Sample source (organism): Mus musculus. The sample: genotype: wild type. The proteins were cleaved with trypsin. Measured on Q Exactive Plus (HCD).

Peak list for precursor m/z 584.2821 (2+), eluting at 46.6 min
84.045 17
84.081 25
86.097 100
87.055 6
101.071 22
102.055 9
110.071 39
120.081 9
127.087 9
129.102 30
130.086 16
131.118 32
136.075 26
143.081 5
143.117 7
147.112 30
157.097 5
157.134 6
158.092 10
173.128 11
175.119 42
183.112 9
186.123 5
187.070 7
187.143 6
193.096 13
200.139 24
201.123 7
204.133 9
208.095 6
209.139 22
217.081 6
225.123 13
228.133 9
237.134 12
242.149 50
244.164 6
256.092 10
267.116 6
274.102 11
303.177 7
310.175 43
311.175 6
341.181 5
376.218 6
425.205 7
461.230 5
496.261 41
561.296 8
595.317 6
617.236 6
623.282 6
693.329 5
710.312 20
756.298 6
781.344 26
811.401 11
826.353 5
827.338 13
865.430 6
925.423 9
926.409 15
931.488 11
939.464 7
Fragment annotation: 147.112 y1 +K; 310.175 y2 +Y; 425.205 y3 +N[Deamidated]; 756.298 y6 +SDE; 827.338 y7 +A; 926.409 y8 +V; 242.149 b2 +LQ; 129.102 y1-H2O; 130.086 y1-NH3; 225.123 b2-NH3; 256.092 ASD-H2O internal; 274.102 ASD internal; 84.045 immonium E-H2O; 84.081 immonium K-NH3; 86.097 immonium L/I; 101.071 immonium Q; 102.055 immonium E; 136.075 immonium Y
Top hit: LQVASDEN[Deamidated]YK (confidence 99%)
Modifications: deamidation on N8
Molecular formula: C50H78N12O20
Monoisotopic mass: 1166.5455 Da
Error: +3.5 ppm
Bonds covered: 6 of 9
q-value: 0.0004
Protein: Spectrin alpha chain, non-erythrocytic 1 (Sptan1, P16546)
Taxon: Mus musculus
Precursor neutral mass: 1166.550 Da
Order not fixed by the main ion series: L1-Q2, S5-E7